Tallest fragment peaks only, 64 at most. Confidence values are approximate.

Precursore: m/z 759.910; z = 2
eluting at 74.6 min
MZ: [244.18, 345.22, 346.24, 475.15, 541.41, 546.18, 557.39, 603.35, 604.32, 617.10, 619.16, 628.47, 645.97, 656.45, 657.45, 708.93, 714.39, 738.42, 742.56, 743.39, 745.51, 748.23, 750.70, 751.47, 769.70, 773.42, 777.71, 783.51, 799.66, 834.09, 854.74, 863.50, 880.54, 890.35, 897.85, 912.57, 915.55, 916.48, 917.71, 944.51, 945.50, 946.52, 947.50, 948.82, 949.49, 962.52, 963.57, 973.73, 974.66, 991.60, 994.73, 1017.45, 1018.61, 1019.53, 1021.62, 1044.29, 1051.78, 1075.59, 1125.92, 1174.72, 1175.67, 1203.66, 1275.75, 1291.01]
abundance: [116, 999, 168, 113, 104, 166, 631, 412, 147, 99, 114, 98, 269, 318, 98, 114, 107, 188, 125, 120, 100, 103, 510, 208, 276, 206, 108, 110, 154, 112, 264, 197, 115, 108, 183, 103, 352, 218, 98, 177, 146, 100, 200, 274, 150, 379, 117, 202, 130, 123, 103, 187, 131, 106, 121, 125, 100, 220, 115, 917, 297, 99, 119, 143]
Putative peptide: DLSDDGFIVLVTPK, probability 99%
Modified residues: none
Elemental formula: C69H111N15O23
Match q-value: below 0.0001
Species: Cutibacterium granulosum
Measured neutral mass: 1517.805 Da
Residues whose order the peaks leave open: D1-L2, P13-K14
Fragment annotation: 244.18 y(2) | 345.22 y(3) | 546.18 b(5) | 557.39 y(5) | 603.35 b(6) | 604.32 b(6) isotope | 645.97 y(12)++ | 656.45 y(6) | 657.45 y(6) isotope | 750.70 precursor-H2O++ | 769.70 y(7) | 863.50 b(8) | 944.51 b(9)-H2O | 962.52 b(9) | 963.57 b(9) isotope | 973.73 y(9) | 974.66 y(9) isotope | 1075.59 b(10) | 1174.72 b(11) | 1175.67 b(11) isotope | 1203.66 y(11) | 1275.75 b(12)

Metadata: Species: Cutibacterium granulosum DSM 20700. enzyme=trypsin. Instrument used: Orbitrap Fusion Lumos. Fragmentation used: CID. Expect fragment mass errors of up to 0.5 m/z.